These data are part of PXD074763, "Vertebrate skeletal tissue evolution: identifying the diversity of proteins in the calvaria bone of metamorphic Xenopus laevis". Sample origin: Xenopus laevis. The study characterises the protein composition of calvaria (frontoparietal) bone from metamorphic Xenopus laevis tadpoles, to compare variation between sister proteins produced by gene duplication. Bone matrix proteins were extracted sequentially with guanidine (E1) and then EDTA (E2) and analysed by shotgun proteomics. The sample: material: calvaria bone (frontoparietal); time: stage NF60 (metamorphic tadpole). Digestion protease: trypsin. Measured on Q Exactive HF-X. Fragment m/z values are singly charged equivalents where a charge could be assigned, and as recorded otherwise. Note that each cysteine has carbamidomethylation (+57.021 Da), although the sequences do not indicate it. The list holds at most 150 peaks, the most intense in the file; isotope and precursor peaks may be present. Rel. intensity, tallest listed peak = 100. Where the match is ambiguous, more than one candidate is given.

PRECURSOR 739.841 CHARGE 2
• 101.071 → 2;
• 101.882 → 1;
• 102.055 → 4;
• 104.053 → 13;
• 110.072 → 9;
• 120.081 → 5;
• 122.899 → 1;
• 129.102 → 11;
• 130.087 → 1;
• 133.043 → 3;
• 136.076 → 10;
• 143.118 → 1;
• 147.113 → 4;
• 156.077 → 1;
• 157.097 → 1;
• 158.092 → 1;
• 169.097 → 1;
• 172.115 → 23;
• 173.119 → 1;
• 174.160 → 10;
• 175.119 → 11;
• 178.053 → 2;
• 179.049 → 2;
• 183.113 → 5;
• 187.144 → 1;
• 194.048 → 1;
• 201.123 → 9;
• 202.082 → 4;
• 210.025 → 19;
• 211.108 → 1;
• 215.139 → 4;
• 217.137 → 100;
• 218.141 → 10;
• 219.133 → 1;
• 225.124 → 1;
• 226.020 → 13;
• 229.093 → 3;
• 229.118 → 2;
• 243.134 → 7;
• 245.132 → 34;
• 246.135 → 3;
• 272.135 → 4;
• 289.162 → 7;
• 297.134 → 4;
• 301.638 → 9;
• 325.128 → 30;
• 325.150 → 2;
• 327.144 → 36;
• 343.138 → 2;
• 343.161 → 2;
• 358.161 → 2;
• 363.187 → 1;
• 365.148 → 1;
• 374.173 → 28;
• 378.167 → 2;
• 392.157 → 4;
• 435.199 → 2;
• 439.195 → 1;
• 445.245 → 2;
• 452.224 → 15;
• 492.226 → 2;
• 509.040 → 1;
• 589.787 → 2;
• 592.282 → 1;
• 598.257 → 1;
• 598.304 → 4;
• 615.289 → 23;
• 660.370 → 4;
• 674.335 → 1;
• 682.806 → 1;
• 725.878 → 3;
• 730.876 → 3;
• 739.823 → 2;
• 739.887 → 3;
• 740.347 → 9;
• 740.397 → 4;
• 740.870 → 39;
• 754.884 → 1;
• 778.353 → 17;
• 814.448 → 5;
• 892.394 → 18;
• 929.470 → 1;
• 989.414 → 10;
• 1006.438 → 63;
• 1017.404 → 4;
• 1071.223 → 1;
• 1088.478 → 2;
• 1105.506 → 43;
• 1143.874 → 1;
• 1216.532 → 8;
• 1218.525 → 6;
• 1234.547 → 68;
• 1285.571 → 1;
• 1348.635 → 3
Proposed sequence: MIEVNNYYYNR
Estimated probability: 99%
Theoretical neutral mass: 1477.6660 Da
Explained intensity: 63%
Bond coverage: 9 of 10
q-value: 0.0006
Neutral mass: 1477.667 Da
Termini: one end was not made by the enzyme
Order not fixed by the main ion series: M1-I2
Identified fragments:
  102.06 E immonium
  104.05 M immonium
  136.08 Y immonium
  158.09 y1-NH3
  175.12 y1
  201.12 internal EV-CO
  211.11 internal EV-H2O
  215.14 internal IE-CO
  217.14 a2
  218.14 a2 isotope
  225.12 internal IE-H2O
  229.09 internal NN
  229.12 internal EV
  243.13 internal IE
  245.13 b2
  246.14 b2 isotope
  272.14 y2-NH3
  289.16 y2
  325.15 internal EVN-H2O
  343.16 internal EVN
  374.17 b3
  392.16 internal NNY
  435.20 y3-NH3
  452.22 y3
  598.26 y4-NH3
  615.29 y4
  778.35 y5
  892.39 y6
  989.41 y7-NH3
  1006.44 y7
  1088.48 y8-NH3
  1105.51 y8
  1216.53 y9-H2O
  1234.55 y9